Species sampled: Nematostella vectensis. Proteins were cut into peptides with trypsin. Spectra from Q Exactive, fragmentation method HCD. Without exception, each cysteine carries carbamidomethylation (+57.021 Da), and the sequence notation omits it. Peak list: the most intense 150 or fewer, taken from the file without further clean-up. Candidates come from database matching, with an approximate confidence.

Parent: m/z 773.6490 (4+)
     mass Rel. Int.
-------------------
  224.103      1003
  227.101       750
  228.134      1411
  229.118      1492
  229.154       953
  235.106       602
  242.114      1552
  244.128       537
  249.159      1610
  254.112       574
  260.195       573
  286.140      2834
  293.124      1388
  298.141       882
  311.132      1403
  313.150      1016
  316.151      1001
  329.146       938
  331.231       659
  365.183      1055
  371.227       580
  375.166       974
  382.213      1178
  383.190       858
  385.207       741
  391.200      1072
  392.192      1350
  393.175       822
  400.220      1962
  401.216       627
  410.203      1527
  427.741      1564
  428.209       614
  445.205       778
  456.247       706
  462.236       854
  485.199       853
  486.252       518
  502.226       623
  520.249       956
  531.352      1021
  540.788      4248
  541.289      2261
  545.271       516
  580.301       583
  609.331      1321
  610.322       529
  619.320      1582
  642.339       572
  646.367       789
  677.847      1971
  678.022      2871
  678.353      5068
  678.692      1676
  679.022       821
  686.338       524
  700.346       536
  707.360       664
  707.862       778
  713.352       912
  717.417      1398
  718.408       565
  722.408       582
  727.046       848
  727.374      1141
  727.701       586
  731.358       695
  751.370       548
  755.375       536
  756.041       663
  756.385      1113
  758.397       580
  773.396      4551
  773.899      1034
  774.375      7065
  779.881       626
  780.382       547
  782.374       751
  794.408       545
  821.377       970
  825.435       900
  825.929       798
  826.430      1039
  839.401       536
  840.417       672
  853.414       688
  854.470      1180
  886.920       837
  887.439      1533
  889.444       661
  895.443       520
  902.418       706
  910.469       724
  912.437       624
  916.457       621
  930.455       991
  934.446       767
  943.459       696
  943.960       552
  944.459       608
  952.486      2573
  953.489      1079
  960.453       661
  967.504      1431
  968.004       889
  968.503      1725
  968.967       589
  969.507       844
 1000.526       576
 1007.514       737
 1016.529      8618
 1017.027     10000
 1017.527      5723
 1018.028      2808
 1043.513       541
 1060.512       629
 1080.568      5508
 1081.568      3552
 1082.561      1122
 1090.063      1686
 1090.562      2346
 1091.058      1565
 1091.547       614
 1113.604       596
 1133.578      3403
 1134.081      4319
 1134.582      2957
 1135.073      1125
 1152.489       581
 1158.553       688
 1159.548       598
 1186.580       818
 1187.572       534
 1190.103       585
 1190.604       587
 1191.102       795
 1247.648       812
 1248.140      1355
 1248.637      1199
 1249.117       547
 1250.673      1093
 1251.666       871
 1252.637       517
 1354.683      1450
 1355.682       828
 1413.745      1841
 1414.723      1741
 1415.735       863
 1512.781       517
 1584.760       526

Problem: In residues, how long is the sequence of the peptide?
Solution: Its length is 30 residues.

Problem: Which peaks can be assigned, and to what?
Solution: 224.103 = b3-18 | 227.101 = int. PE | 229.118 = int. LD | 235.106 = int. SF | 242.114 = b3 | 244.128 = int. SVG | 260.195 = y2 | 286.140 = int. GLD | 298.141 = int. DIS-18 | 311.132 = b4-18 | 316.151 = int. DIS | 329.146 = b4 | 331.231 = y3 | 383.190 = int. PGVE | 385.207 = int. VGLD | 400.220 = a5 | 401.216 = int. FPGV | 410.203 = b5-18 | 427.741 = y8^2+ | 428.209 = b5 | 520.249 = int. PGVEH | 531.352 = y5 | 540.788 = y10^2+ | 541.289 = y10^2+ M+1 | 580.301 = b7-18 | 619.320 = int. PGVEHV | 646.367 = y6 | 678.022 = y19^3+ | 678.353 = y19^3+ M+1 | 678.692 = y19^3+ M+2 | 679.022 = y19^3+ M+3 | 707.360 = y13^2+ | 707.862 = y13^2+ M+1 | 713.352 = b8 | 717.417 = y7 | 727.046 = y20^3+ | 727.374 = y20^3+ M+1 | 756.041 = y21^3+ | 825.435 = y15^2+ | 826.430 = b9 | 854.470 = y8 | 895.443 = b10-18 | 912.437 = b18-18^2+ | 1007.514 = y19-18^2+ | 1016.529 = y19^2+ | 1017.027 = y19^2+ M+1 | 1017.527 = y19^2+ M+2 | 1018.028 = y19^2+ M+3 | 1060.512 = b11 | 1080.568 = y10 | 1081.568 = y10 M+1 | 1082.561 = y10 M+2 | 1090.063 = y20^2+ | 1090.562 = y20^2+ M+1 | 1091.058 = y20^2+ M+2 | 1133.578 = y21^2+ | 1134.081 = y21^2+ M+1 | 1134.582 = y21^2+ M+2 | 1190.103 = y22^2+ | 1190.604 = y22^2+ M+1 | 1191.102 = y22^2+ M+2 | 1247.648 = y23^2+ | 1248.140 = y23^2+ M+1 | 1248.637 = y23^2+ M+2 | 1250.673 = y12 | 1251.666 = y12 M+1 | 1413.745 = y13 | 1512.781 = y14

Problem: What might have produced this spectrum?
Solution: GPSSVGLDISFPGVEHVYGIPEHADSLALK (confidence 99%)